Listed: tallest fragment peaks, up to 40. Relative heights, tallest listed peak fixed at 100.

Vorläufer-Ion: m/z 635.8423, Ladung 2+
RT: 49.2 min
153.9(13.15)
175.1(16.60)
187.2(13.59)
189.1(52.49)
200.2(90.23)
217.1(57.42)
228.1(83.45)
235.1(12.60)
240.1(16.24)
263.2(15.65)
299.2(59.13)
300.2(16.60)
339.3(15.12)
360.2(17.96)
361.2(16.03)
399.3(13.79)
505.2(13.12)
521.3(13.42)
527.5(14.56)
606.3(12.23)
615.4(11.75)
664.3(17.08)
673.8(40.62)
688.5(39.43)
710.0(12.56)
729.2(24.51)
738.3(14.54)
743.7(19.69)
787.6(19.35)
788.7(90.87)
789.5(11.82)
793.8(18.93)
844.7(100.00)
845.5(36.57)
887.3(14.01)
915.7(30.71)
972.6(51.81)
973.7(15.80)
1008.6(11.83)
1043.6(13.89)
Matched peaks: 175.1 = y1 +R; 688.5 = y6; 787.6 = y7 +V; 844.7 = y8 +G; 915.7 = y9 +A; 972.6 = y10 +G; 1043.6 = y11 +A; 228.1 = b2 +NL; 299.2 = b3 +A; 339.3 = b4-NH3; 200.2 = a2; 399.3 = a5; 973.7 = y10 isotope
Proposed peptide: NLAGAGVEVVADR, 0.99
Molecular formula: C53H91N17O19
Intensity explained: 47%
Measured neutral mass: 1269.670 Da

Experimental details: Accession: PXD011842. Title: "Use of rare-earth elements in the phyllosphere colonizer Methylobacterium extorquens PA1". The specimen is from Methylorubrum extorquens PA1. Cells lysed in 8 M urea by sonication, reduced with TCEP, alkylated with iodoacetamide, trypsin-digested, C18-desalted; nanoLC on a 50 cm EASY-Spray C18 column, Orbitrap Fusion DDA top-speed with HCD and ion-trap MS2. Experimental condition: strain: PA1; material: bacterial cells. Peptides were produced with trypsin as the protease. The instrument in this experiment was Orbitrap Fusion; ions were fragmented by HCD. Fragments were measured at unit resolution, so match them within 0.5 m/z.